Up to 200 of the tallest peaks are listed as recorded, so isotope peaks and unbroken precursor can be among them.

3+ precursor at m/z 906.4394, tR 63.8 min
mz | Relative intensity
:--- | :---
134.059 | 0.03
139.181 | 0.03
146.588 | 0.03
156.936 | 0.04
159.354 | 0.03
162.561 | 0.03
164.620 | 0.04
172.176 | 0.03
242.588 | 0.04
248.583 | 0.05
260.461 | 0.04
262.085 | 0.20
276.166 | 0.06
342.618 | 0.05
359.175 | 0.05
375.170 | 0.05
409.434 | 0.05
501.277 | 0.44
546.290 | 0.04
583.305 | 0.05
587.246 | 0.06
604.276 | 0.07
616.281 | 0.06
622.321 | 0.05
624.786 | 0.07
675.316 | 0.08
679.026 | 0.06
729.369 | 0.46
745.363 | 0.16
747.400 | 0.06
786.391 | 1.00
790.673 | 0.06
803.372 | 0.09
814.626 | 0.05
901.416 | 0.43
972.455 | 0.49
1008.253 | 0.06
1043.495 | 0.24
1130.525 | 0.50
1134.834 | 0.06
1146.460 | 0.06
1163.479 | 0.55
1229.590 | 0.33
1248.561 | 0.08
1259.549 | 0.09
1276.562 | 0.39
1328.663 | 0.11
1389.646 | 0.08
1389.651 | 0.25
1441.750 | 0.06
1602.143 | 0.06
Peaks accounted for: 276.166 y2 +TR; 501.277 y4 +PQ; 729.369 y6 +PM; 786.391 y7 +G; 901.416 y8 +D; 972.455 y9 +A; 1043.495 y10 +A; 1130.525 y11 +S; 1229.590 y12 +V; 1328.663 y13 +V; 1441.750 y14 +L; 262.085 b2 +NM[Oxidation]; 375.170 b3 +I; 604.276 b6 +TGA; 675.316 b7 +A; 803.372 b8 +Q; 1163.479 b12; 1276.562 b13 +I; 1389.651 b14 +L; 587.246 b6-NH3; 1146.460 b12-NH3; 1259.549 b13-NH3
Assignment: NM[Oxidation]ITGAAQMDGGILVVSAADGPMPQTR (confidence 99%)
Modified residues: oxidation on M2; Theoretical neutral mass: 2716.2983 Da; Matched intensity: 80%; Backbone bonds with an ion: 17 of 26; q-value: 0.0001; Protein: Elongation factor Tu (tuf, P64028); Taxon: Staphylococcus aureus; Neutral mass: 2716.296 Da

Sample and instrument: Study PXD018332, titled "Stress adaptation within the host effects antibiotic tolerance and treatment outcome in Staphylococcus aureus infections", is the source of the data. This one is from Staphylococcus aureus. Recorded for this sample: extract: insoluble protein fraction, trypsin digest. The protease used was trypsin. Acquisition instrument: Q Exactive.